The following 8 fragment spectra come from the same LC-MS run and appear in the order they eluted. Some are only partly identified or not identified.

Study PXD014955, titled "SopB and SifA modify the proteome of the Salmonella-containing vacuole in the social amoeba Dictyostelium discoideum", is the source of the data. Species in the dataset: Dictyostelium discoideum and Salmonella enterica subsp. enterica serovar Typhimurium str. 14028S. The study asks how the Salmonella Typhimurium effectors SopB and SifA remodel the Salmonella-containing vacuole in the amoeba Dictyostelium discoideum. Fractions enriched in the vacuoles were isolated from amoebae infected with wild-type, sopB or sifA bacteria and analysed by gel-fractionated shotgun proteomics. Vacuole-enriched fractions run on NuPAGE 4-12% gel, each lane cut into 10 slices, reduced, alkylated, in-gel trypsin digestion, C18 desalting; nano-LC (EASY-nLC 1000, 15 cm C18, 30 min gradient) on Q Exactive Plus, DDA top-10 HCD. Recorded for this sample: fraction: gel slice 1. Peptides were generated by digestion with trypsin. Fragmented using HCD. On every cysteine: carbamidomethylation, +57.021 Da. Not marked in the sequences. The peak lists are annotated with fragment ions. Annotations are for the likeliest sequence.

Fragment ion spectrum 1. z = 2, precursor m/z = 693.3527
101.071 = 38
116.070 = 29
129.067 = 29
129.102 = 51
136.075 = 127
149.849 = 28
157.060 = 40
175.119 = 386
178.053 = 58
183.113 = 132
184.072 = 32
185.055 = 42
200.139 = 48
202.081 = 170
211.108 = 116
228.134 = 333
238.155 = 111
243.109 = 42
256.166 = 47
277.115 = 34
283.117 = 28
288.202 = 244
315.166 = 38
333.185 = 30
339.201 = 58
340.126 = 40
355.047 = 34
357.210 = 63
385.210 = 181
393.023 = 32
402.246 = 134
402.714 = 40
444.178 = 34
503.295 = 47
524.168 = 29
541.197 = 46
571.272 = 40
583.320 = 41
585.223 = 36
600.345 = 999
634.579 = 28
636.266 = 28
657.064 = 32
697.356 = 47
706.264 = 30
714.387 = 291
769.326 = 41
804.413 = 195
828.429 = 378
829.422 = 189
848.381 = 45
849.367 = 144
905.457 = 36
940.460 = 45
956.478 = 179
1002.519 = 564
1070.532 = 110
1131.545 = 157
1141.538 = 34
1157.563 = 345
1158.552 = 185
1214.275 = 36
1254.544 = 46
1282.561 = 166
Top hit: no confident match

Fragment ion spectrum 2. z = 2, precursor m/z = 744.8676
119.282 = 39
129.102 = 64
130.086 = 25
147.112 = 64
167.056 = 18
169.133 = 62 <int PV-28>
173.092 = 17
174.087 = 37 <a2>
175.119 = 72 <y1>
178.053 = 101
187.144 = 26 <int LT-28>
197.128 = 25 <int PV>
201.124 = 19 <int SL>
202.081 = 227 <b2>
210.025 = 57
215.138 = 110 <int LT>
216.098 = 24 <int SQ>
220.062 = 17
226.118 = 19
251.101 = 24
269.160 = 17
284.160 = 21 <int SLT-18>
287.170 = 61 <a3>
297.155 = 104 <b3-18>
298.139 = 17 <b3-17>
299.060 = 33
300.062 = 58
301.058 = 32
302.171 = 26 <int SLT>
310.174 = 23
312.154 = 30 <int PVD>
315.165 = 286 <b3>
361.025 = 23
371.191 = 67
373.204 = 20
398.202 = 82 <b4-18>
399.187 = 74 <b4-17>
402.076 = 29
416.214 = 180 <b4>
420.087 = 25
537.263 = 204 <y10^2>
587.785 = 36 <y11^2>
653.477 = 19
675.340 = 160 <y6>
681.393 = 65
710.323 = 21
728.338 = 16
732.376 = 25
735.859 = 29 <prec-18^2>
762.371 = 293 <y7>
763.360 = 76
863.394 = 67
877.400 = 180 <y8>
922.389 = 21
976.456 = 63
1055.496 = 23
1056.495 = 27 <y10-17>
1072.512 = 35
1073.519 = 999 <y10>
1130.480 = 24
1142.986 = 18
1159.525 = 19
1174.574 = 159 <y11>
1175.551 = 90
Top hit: NSLTPVDSPSTSQR, almost certain

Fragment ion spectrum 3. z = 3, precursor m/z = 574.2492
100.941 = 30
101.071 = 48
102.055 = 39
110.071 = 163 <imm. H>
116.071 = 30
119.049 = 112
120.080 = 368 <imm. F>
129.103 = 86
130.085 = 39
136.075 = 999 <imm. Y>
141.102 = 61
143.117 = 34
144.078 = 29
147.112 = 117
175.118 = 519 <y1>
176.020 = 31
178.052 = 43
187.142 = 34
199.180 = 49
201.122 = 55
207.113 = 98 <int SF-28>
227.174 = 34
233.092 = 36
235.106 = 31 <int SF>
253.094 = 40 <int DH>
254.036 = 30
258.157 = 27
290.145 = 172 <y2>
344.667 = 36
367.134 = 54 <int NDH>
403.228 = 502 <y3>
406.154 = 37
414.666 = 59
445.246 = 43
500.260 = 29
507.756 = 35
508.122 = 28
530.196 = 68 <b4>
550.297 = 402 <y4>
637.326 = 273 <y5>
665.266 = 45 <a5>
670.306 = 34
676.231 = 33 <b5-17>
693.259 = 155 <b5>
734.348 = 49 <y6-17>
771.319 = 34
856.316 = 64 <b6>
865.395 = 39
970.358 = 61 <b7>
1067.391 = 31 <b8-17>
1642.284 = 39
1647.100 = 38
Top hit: YNDHYYNNSFLDR, almost certain

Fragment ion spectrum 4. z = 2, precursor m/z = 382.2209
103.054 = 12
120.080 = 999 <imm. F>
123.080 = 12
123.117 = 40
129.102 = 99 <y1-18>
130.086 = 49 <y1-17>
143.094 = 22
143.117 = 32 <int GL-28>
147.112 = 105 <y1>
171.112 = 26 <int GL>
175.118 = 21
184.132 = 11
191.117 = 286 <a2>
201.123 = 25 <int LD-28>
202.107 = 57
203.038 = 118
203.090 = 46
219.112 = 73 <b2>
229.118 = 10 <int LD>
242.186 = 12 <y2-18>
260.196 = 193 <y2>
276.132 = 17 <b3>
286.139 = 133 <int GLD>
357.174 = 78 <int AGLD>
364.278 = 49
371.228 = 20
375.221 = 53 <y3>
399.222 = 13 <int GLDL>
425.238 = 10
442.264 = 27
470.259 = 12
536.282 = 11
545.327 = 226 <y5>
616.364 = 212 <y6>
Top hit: FAGLDLK, highly likely

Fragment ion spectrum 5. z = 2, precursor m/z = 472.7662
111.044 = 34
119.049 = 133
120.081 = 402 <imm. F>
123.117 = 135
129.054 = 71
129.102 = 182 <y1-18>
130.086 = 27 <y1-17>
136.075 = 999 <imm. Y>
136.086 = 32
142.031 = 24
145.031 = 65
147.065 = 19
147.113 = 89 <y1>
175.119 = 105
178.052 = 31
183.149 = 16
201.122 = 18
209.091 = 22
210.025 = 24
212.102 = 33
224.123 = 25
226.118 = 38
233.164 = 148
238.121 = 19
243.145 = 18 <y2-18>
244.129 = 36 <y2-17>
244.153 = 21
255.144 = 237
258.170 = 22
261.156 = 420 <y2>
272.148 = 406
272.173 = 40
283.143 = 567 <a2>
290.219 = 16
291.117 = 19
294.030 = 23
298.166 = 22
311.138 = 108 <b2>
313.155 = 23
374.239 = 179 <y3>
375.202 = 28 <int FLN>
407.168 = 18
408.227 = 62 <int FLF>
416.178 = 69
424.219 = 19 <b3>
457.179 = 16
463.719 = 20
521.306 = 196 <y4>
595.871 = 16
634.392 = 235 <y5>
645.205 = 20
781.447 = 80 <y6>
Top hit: YFLFLNK, highly likely

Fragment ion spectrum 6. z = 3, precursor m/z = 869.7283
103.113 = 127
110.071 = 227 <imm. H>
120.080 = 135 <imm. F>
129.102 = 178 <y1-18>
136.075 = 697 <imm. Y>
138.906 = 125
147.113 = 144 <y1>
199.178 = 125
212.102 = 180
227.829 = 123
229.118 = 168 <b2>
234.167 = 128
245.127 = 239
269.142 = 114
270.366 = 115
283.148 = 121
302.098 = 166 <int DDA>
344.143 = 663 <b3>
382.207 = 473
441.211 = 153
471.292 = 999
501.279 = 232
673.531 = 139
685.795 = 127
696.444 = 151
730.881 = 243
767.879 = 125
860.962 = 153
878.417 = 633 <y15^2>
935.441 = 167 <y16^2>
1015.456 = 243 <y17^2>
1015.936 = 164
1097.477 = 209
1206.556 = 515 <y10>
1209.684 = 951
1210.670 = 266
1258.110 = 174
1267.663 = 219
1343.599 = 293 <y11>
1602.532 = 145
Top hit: LDDAYCNPTTIHPFSTDTFTYK, highly likely

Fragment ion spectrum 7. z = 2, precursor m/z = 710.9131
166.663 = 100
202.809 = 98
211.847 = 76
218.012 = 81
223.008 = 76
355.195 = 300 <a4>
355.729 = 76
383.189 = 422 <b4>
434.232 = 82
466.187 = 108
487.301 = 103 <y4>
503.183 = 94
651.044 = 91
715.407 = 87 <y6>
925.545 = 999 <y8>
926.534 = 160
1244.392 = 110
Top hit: [Gln->pyro-Glu]-QSALIPLLDLAQR, more likely than not

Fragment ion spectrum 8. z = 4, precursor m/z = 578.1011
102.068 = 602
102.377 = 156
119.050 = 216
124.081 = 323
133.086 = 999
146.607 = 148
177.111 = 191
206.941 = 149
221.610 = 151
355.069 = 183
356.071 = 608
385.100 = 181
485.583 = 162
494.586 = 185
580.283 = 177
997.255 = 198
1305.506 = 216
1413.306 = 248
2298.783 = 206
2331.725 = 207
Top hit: unknown